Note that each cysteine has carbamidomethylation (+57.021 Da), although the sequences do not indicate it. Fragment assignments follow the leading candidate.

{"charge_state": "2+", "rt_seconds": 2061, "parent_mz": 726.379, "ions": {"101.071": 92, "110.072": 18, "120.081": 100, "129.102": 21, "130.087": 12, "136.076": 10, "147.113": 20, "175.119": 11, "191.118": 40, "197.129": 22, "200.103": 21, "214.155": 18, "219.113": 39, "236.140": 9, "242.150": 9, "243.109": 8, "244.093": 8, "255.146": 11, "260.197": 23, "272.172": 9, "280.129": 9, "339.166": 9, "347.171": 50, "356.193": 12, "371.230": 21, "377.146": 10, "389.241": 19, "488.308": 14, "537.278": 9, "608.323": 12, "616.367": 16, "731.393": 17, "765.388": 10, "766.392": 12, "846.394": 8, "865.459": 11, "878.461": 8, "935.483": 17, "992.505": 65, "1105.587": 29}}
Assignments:
| m/z | ion |
|---|---|
| 147.113 | y1 |
| 260.197 | y2 |
| 389.241 | y3 |
| 488.308 | y4 |
| 616.367 | y5 |
| 731.393 | y6 |
| 878.461 | y7 |
| 935.483 | y8 |
| 992.505 | y9 |
| 1105.587 | y10 |
| 219.113 | b2 |
| 347.171 | b3 |
| 129.102 | y1-H2O |
| 130.087 | y1-NH3 |
| 371.230 | y3-H2O |
| 608.323 | y11-H2O++ |
| 191.118 | a2 |
| 200.103 | internal AQ |
| 214.155 | internal QL-CO |
| 242.150 | internal QL |
| 244.093 | internal DQ |
| 356.193 | internal QLGG |
| 377.146 | internal GGFD |
| 101.071 | Imm-Q |
| 120.081 | Imm-F |
Peptide: FAQLGGFDQVELK (99%)
Modified residues: none
Elemental formula: C67H102N16O20
Matched intensity: 81%
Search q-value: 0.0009
Neutral mass: 1450.743 Da
Order not fixed by the main ion series: F1-A2

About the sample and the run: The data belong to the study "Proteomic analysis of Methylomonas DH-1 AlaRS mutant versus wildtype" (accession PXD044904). The biological source of the sample is Methylomonas sp. The study asks why a single-point mutation (L219M) in alanyl-tRNA synthetase raises lactate tolerance in the methanotroph Methylomonas sp. DH-1. Whole-cell proteomes of strains carrying wild-type AlaRS or AlaRS L219M were compared under normal growth and lactate stress. The sample: strain: DH-1; material: cells; medium: nitrate mineral salts medium with 20% methane. Digestion enzyme: trypsin. Tandem mass spectra were obtained on Q Exactive Plus by means of HCD fragmentation.